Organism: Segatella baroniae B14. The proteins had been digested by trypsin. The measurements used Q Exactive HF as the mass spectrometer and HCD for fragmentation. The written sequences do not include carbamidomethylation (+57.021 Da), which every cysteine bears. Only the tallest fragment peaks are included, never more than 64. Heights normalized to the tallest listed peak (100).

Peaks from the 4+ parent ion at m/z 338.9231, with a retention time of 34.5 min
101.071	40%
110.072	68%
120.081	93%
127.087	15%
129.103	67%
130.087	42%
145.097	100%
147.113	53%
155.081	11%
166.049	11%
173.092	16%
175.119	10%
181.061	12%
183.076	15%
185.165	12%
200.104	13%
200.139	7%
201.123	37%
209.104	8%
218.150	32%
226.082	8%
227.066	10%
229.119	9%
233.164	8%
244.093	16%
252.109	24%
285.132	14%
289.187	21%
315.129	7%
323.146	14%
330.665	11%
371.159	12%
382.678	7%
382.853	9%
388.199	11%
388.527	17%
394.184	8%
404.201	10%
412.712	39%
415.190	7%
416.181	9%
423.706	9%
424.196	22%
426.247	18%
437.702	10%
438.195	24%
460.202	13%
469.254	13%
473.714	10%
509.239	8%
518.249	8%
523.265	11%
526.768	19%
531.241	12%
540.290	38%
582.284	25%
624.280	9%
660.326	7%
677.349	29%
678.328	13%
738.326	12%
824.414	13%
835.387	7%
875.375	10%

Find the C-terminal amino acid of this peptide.
That is lysine (K).

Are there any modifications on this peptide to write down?
No.

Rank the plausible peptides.
1. TAQDLFHNHAAK - 0.99

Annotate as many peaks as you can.
101.071 (imm. Q); 110.072 (imm. H); 120.081 (imm. F); 129.103 (y1-H2O); 130.087 (y1-NH3); 145.097 (y3++); 147.113 (y1); 155.081 (b2-H2O); 173.092 (b2); 200.104 (internal AQ); 200.139 (y2-H2O); 201.123 (y2-NH3); 209.104 (internal HA); 218.150 (y2); 229.119 (internal DL); 244.093 (internal QD); 252.109 (internal HN); 285.132 (internal FH); 289.187 (y3); 315.129 (internal AQD); 323.146 (internal NHA); 330.665 (y6-NH3++); 394.184 (internal NHAA); 404.201 (y7-NH3++); 412.712 (y7++); 416.181 (b4); 426.247 (y4); 460.202 (internal HNHA); 469.254 (y8++); 523.265 (y5-NH3); 526.768 (y9++); 540.290 (y5); 582.284 (y10-NH3++); 660.326 (y6-NH3); 677.349 (y6); 824.414 (y7)

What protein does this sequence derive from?
Uronate isomerase (uxaC, D8DWI0), residues 15 to 26.

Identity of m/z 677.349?
That peak, m/z 677.349, is y6: the last 6 residues (HNHAAK), charge 1+.